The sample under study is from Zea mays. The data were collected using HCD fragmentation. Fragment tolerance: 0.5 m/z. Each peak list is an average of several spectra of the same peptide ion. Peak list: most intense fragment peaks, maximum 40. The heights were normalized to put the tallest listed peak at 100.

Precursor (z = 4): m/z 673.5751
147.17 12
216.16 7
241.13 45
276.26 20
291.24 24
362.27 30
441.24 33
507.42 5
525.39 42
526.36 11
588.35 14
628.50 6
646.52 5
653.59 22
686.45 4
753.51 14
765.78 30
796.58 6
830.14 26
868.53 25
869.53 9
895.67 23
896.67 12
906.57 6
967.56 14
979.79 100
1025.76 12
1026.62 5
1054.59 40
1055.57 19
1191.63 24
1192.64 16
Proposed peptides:
- EEEAFKPALEQEVHSVDEVYAGSK (90%)
Modified residues: none
Chemical formula: C118H179N29O43
Calculated monoisotopic mass: 2690.2712 Da
Matched intensity: 86%
Residues the ladder does not order: E1-K6, P7-A8, L9-V13, E18-V19, G22-S23
What each peak is: y1 = 147.17, y2-H2O = 216.16, b2-H2O = 241.13, y3 = 291.24, y4 = 362.27, b4-H2O = 441.24, y5-H2O = 507.42, y5 = 525.39, y5 13C = 526.36, b5-H2O = 588.35, y18+++ = 653.59, y7 = 753.51, y15-H2O++ = 830.14, y8 = 868.53, y8 13C = 869.53, y16++ = 895.67, y9 = 967.56, y18++ = 979.79, b18-H2O++ = 1025.76, y10 = 1054.59, y10 13C = 1055.57, y11 = 1191.63, y11 13C = 1192.64